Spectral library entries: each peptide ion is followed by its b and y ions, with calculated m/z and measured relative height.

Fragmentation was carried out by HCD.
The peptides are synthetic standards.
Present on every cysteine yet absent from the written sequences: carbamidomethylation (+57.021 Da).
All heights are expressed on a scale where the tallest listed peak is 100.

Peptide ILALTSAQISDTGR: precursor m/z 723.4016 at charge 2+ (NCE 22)
298.2125;100% b3
1035.5065;100% y10
934.4589;76% y9
227.1754;66% b2
535.2471;64% y5
1219.6277;48% y12
776.3897;47% y7
610.3175;43% y12^2
847.4268;42% y8
411.2966;38% b4
648.3311;37% y6
1148.5906;27% y11
512.3442;25% b5
448.2150;24% y4
911.5560;18% b9
798.4720;18% b8
574.7990;17% y11^2
333.1881;15% y3
666.8595;13% y13^2
670.4134;13% b7
599.3763;10% b6
232.1404;9% y2
518.2569;8% y10^2
998.5881;5% b10
175.1190;3% y1
1113.6150;3% b11
1214.6627;2% b12
1332.7118;2% y13
467.7331;1% y9^2
1271.6842;1% b13

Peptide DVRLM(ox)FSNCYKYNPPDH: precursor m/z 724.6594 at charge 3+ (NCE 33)
156.0768;100% y1
465.2092;50% y4
368.1565;11% y3
631.3232;7% b5
579.2521;7% y5
271.1037;6% y2
742.3155;6% y6
715.8314;6% b11^2
870.4105;5% y7
854.3845;5% b13^2
797.3630;4% b12^2
778.3916;4% b6
570.2523;4% b9^2
979.4666;4% b8
865.4236;3% b7
597.2559;3% y9^2
1302.5605;3% b10
490.2369;3% b8^2
1139.4972;2% b9
371.2037;2% b3
215.1026;2% b2
435.7089;2% y7^2
951.4373;2% b15^2
902.9109;2% b14^2
517.2405;2% y8^2
1033.4738;2% y8
484.2878;1% b4
433.2155;1% b7^2

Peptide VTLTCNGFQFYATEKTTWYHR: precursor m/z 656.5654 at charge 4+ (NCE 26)
801.8886;100% y12^2
728.3544;85% y11^2
646.8228;66% y10^2
865.9179;49% y13^2
611.3042;34% y9^2
201.1234;30% b2
1024.9843;25% y16^2
737.0022;24% y17^3
808.3795;17% y19^3
967.9628;16% y15^2
770.6848;15% y18^3
746.3502;15% b7
939.4521;15% y14^2
863.4158;14% y6
1104.9996;13% y17^2
175.1190;13% y1
762.3682;12% y5
1021.4772;10% b9
485.9054;10% y11^3
415.2551;9% b4
1155.5234;9% y18^2
661.3205;8% y4
893.4186;8% b8
534.9282;6% y12^3
496.2591;6% y7^2
475.2412;5% y3
1221.6011;5% y9
1120.5535;5% y8
575.2858;5% b5
991.5108;5% y7
1168.5455;5% b10
312.1779;5% y2

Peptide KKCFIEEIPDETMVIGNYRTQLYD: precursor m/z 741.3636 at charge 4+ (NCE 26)
860.9178;100% b14^2
811.3837;72% b13^2
297.1081;52% y2
745.8634;49% b12^2
851.7540;32% b21^3
1129.5272;27% y9
917.4599;26% b15^2
129.1022;20% b2^2
134.0448;19% y1
736.8638;19% y12^2
1048.5496;16% b8
524.7784;14% b8^2
695.3396;13% b11^2
889.4487;10% b22^3
1277.1274;9% b21^2
958.4629;8% y7
1072.5059;8% y8
1242.6113;8% y10
945.9706;6% b16^2
621.8093;6% y10^2
935.4655;6% b7
468.2364;6% b7^2
957.9487;5% y16^2
723.3516;5% b18^3
795.3995;5% y6
630.8183;4% b10^2

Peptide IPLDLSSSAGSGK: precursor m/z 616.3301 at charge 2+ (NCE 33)
559.7880;100% y12^2
908.4319;55% y10
211.1441;47% b2
680.3210;40% y8
1021.5161;36% y11
793.4050;26% y9
439.2551;17% b4
593.2889;16% y7
147.1128;15% y1
1118.5688;15% y12
204.1343;10% y2
506.2569;8% y6
348.1878;6% y4
419.2249;6% y5
324.2282;3% b3
397.2061;3% y9^2
291.1663;3% y3

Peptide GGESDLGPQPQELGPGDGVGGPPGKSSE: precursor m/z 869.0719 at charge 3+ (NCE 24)
882.9236;100% y19^2
815.3893;93% y9
701.3464;49% y7
841.3687;45% b9
620.7938;43% y14^2
1023.9900;38% y22^2
649.3046;37% y15^2
559.2358;31% b6
351.1768;24% y7^2
758.3679;23% y8
1297.6019;18% y15
971.4792;17% y11
616.2573;16% b7
1308.6067;16% b13
995.4792;16% y21^2
1240.5804;14% y14
1365.6281;13% b14
604.2937;13% y6
446.1518;12% b5
1195.5226;11% b12
705.8466;10% y16^2
1066.4800;7% b11
148.0604;7% y1
1080.5320;6% y23^2
914.4578;6% y10
507.2409;5% y5
1143.5277;5% y13
244.0928;4% b3
235.0925;4% y2
322.1245;4% y3
1086.5062;3% y12
1410.6859;3% y16
770.3679;3% y17^2
331.1248;3% b4
1691.7507;3% b18
1764.8398;2% y19
938.4214;2% b10
450.2195;2% y4
834.3972;2% y18^2
1138.0455;2% y24^2
1634.7292;2% b17
1229.5776;2% b27^2
1790.8191;2% b19
1539.7285;2% y17
457.7325;2% y10^2
486.2433;2% y11^2
1186.0616;1% b26^2
115.0502;1% b2
408.1983;1% y9^2

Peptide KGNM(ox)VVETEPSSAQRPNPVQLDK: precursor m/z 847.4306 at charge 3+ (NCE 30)
768.9101;100% y14^2
262.1397;75% y2
147.1128;69% y1
1083.5341;58% b20^2
921.4442;56% b17^2
375.2238;54% y3
998.0107;54% y18^2
1004.4717;49% b9
883.9552;39% y16^2
815.8963;37% b15^2
503.2824;34% y4
948.4765;33% y17^2
1047.5449;32% y19^2
1019.5048;29% b19^2
1197.5895;27% b22^2
1206.5948;27% y22^2
1140.0760;27% b21^2
910.4993;26% y8
546.2704;24% b5
645.3389;23% b6
1536.8129;22% y14
699.4036;21% y6
833.4314;19% y15^2

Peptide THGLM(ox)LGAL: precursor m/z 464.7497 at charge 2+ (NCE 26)
797.3975;100% b8
726.3604;82% b7
132.1019;70% y1
363.6838;65% b7^2
556.2548;35% b5
203.1390;33% y2
669.3389;19% b6
335.1731;15% b6^2
399.2024;13% b8^2
278.6310;12% b5^2
409.2194;7% b4
260.1605;6% y3
239.1139;5% b2
373.2445;4% y4
296.1353;3% b3
520.2800;1% y5

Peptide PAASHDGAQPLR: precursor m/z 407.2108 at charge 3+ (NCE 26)
561.7861;100% y11^2
385.2558;96% y3
526.2676;47% y10^2
175.1190;36% y1
447.2330;34% y8^2
641.3729;33% y6
290.1297;31% b6^2
318.6404;29% b7^2
756.3999;26% y7
490.7491;25% y9^2
418.1883;22% b9^2
169.0972;19% b2
232.6162;19% b5^2
513.3143;18% y4
584.3515;10% y5
707.3107;10% b8
354.1590;10% b8^2
193.1315;10% y3^2

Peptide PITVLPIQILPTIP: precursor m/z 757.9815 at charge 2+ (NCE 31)
116.0706;100% y1
975.6237;89% b9
862.5397;85% b8
1088.7078;54% b10
411.2602;52% b4
312.1918;44% b3
524.3442;40% b5
211.1441;39% b2
229.1547;38% y2
427.2551;28% y4

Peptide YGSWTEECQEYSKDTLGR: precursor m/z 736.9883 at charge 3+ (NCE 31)
858.3807;100% y14^2
221.0921;53% b2
776.4261;47% y7
939.4894;47% y8
743.3356;41% y12^2
678.8143;40% y11^2
807.8569;37% y13^2
446.2722;36% y4
561.2991;31% y5
1068.5320;28% y9
308.1241;24% b3
1023.4471;22% y17^2
175.1190;22% y1
951.4203;21% y15^2
689.3940;19% y6
232.1404;17% y2
1356.6212;16% y11
994.9363;16% y16^2
1196.5906;15% y10
1485.6638;9% y12
470.2484;7% y8^2
345.2245;5% y3
598.7990;5% y10^2
534.7697;5% y9^2
1614.7064;4% y13
388.7167;4% y7^2
1715.7542;3% y14

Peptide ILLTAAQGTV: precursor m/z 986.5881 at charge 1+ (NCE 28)
583.3813;100% b6
512.3442;77% b5
227.1754;68% b2
711.4399;63% b7
404.2140;58% y4
475.2511;47% y5
441.3072;47% b4
768.4614;42% b8
340.2595;36% b3
647.3359;29% y7
546.2882;27% y6
869.5091;19% b9
760.4199;17% y8
276.1554;10% y3
219.1339;8% y2
118.0863;2% y1
873.5040;1% y9

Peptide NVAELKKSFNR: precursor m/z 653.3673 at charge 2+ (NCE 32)
546.8116;100% y9^2
892.5363;76% y7
651.3573;68% y5
523.2623;64% y4
779.4523;63% y6
1092.6160;61% y9
414.1983;58% b4
214.1186;57% b2
1021.5789;46% y8
446.7718;32% y7^2